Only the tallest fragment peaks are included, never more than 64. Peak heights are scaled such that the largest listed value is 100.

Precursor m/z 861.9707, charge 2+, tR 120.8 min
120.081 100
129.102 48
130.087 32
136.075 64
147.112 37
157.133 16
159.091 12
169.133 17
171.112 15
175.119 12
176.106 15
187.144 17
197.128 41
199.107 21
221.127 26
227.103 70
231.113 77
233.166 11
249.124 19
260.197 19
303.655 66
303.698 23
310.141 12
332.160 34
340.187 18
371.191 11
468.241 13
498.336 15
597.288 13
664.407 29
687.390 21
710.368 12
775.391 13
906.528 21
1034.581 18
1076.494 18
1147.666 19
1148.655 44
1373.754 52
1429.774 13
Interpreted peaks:
147.112: y1
260.197: y2
664.407: y5
906.528: y7
1034.581: y8
1147.666: y9
1373.754: y11
687.390: y11++
249.124: b2
129.102: y1-H2O
130.087: y1-NH3
231.113: b2-H2O
332.160: b3-H2O
221.127: a2
171.112: internal TP-CO
199.107: internal TP
227.103: internal PE
340.187: internal PEL
371.191: internal ELQ
468.241: internal PELQ
597.288: internal PELQE
710.368: internal PELQEL
120.081: Imm-F
136.075: Imm-Y
Sequence: FTTPELQELYQILK (prob. 99%)
Calculated mass: 1721.9240 Da
Precursor mass error: +1.7 ppm
Explained intensity: 70%
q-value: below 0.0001
Source protein: DNA primase (dnaG, A0AAX1K651)
Order not fixed by the main ion series: F1-T2, P4-E5, E8-L9, Y10-I12

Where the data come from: Source organism: Streptococcus mutans serotype C. Sample conditions: material: cytoplasmic membrane; medium: Terleckyj defined medium; genotype: wild type. The digesting enzyme was trypsin. MS used: Q Exactive HF.